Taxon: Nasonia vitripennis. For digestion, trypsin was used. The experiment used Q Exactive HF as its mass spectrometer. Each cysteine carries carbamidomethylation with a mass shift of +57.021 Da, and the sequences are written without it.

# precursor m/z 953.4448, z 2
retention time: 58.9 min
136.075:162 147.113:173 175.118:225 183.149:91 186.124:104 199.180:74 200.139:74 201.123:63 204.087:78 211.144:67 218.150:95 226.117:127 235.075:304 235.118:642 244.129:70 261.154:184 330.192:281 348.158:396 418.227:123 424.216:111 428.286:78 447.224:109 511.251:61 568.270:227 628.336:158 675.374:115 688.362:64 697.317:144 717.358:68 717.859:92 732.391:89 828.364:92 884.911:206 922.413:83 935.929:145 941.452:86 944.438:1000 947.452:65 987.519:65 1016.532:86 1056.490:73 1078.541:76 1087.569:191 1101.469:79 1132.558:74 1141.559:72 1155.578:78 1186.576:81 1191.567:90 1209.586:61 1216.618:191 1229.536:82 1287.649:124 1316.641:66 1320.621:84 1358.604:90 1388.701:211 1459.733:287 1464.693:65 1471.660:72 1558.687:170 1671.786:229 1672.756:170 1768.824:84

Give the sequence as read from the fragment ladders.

A neutral mass of 1904.875 Da follows from the precursor at m/z 953.4448 with charge 2+.

y ladder, starting at 19.018 for water plus a proton, read from the C-terminus:
y1 147.113: +128.095 = K
y2 261.154: +114.041 = N
y3 424.216: +163.062 = Y
y4 511.251: +87.035 = S
y5 568.270: +57.019 = G
y6 697.317: +129.047 = E
y7 828.364: +131.047 = M
y8 941.452: +113.088 = L/I
y9 1101.469: +160.017 = C(+57.02)
y10 1229.536: +128.067 = Q
y12 1471.660: +242.124 = a gap (could be E + L/I, or K + N, in either order)
y13 1558.687: +87.027 = S
y14 1671.786: +113.099 = L/I
y15 1768.824: +97.038 = P
Difference between MH+ and the last y ion: 137.06 = H

b series, N-terminal residue first, counted from a proton (1.007):
b2 235.118: +234.111 = a gap (could be A + Y, or F + S, or H + P, in either order)
b 1078.541: +843.423 = an unassigned stretch
b 1209.586: +131.045 = M

Reading, N- to C-terminus: HPLS<gap 242.124>QCLMEGSYNK (unresolved stretches are given as masses). Leu and Ile weigh the same, so both are written L.

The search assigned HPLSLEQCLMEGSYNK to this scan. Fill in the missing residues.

LE weighs 242.127, for the gap of 242.124.
Total: 1904.876 Da calculated, 1904.875 Da from the precursor.

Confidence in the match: confident, 99%
Peak assignments: 136.075: imm. Y, 147.113: y1, 183.149: int PL-CO, 201.123: int LS, 211.144: int PL, 235.118: b2, 244.129: y2-NH3, 261.154: y2, 330.192: b3-H2O, 424.216: y3, 511.251: y4, 568.270: y5, 697.317: y6, 828.364: y7, 884.911: y15(2+), 941.452: y8, 944.438: precursor-H2O(2+), 947.452: b8-H2O, 1078.541: b9, 1101.469: y9, 1191.567: b10-H2O, 1209.586: b10, 1229.536: y10, 1320.621: b11-H2O, 1471.660: y12, 1558.687: y13, 1671.786: y14, 1768.824: y15